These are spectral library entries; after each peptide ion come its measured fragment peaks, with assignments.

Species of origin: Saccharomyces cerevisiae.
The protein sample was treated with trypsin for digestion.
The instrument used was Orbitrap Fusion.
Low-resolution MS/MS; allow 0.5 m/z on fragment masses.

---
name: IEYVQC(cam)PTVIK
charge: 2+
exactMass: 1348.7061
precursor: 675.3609
peak_mz: [1204.69,1203.71,1108.72,1107.66,1091.62,1090.62,1082.58,946.70,945.63,944.59,939.29,935.51,895.49,894.44,847.59,846.55,845.51,837.87,828.50,823.40,806.52,794.40,793.52,782.82,727.75,719.62,718.42,717.43,667.44,666.69,659.21,658.14,657.22,641.43,623.89,623.17,561.99,557.45,555.19,554.39,523.53,506.29,505.29,477.34,457.30,439.23,418.31,408.07,407.17,406.21,403.33,391.22,359.27,353.14,324.08,322.06,293.15,288.19,263.24,260.17,244.16,243.17,235.04,215.15]
y: [8,11,29,52,9,20,14,9,12,27,7,17,32,24,11,46,68,11,11,10,10,8,18,9,6,9,22,54,45,48,48,100,38,66,34,66,53,30,14,58,10,9,28,20,13,9,7,8,19,39,8,7,10,6,6,7,7,6,7,13,6,24,7,16]
ann: ["b10 iso1","b10","y9 iso1","y9","b9 iso1","b9",null,null,"y8 iso1","y8",null,null,null,null,null,"y7 iso1","y7",null,"y7-NH3",null,null,"b6 iso1","b6",null,null,null,"y6 iso1","y6",null,"precursor-H2O²⁺",null,null,null,null,null,null,null,"y5",null,"y9²⁺",null,"b4 iso1","b4","a4",null,null,null,null,null,"b3",null,null,"y3",null,null,null,null,null,null,"y2",null,"b2",null,"a2"]
How sure: very high, 99%